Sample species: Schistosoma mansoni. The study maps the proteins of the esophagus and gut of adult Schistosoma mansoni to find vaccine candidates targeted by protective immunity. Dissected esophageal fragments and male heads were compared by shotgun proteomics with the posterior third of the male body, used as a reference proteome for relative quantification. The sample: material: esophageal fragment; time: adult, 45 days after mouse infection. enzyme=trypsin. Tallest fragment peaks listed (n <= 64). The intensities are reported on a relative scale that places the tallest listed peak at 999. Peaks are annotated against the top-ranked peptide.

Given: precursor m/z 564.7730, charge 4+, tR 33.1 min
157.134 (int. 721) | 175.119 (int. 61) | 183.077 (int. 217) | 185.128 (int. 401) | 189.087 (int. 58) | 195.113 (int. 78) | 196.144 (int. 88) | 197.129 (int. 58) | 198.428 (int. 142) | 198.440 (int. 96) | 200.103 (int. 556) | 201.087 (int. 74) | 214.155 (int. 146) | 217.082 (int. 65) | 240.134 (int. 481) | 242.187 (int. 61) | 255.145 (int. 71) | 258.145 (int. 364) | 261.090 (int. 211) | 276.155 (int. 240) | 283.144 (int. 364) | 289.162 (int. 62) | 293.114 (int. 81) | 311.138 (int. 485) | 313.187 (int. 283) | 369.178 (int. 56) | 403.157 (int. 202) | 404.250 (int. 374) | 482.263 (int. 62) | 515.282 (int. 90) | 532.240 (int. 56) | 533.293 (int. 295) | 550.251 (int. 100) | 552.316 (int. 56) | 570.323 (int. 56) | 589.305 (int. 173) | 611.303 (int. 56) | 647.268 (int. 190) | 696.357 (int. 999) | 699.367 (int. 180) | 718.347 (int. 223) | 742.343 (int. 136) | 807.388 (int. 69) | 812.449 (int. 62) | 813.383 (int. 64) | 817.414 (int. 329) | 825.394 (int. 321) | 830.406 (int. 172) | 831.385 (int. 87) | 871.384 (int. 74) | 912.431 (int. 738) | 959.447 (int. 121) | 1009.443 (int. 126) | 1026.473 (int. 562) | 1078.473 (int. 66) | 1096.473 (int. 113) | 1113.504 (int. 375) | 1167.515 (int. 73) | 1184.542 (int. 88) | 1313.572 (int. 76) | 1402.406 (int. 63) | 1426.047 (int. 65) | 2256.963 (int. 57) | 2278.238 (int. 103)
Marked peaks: 276.155 is y2 +EK | 404.250 is y3 +K | 533.293 is y4 +E | 696.357 is y5 +Y | 825.394 is y6 +E | 912.431 is y7 +S | 1026.473 is y8 +N | 1113.504 is y9 +S | 1184.542 is y10 +A | 185.128 is b2 +IA | 313.187 is b3 +Q | 812.449 is b7 | 258.145 is y2-H2O | 515.282 is y4-H2O | 807.388 is y6-H2O | 1009.443 is y8-NH3 | 1096.473 is y9-NH3 | 1167.515 is y10-NH3 | 157.134 is a2 | 183.077 is EA-H2O internal | 189.087 is SE-CO internal | 200.103 is AQ internal | 201.087 is EA internal | 217.082 is SE internal | 242.187 is IK internal | 261.090 is EM internal | 293.114 is EY internal | 550.251 is EYEK internal
Candidates:
1) IAQIKEEMEASNSEYEKEK 99%
PTMs: none | Monoisotopic mass: 2255.0627 Da | Precursor mass error: +0.1 ppm | Matched intensity: 61% | Backbone bonds with an ion: 12 of 18 | Residues the ladder does not order: I1-A2, I4-E7, M8-E9, E18-K19